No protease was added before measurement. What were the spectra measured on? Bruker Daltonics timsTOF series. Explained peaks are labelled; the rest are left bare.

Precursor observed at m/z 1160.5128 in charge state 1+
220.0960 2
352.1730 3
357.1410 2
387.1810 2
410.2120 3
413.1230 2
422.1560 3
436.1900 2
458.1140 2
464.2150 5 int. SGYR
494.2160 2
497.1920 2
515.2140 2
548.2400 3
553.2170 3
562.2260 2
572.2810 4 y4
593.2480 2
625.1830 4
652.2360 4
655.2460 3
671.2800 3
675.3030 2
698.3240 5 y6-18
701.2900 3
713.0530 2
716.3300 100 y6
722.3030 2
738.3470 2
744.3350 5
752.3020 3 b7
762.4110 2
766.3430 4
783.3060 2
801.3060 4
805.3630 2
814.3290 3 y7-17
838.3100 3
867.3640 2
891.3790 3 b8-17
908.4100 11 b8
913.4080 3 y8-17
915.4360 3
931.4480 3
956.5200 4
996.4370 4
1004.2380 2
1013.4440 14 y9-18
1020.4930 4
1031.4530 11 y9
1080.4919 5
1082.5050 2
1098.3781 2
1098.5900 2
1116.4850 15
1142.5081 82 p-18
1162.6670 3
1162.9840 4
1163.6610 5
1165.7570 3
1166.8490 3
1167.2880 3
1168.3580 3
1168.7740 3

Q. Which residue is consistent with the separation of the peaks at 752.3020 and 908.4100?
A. Difference 156.1080, in line with arginine (R) (residue mass 156.1011).

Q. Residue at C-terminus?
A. Phenylalanine [F].

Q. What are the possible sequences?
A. ETVDSGYRSF
Chance of being right: 0.99

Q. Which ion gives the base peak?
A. The peak at m/z 716.3300 belongs to y6, i.e. the last 6 residues (SGYRSF), charge 1+.

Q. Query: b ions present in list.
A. b7 and b8.

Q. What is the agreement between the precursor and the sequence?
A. The expected m/z is 1160.5218, making the error -7.8 ppm.

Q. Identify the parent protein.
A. Axin-2 (AXIN2, Q9Y2T1), residues 265 to 274.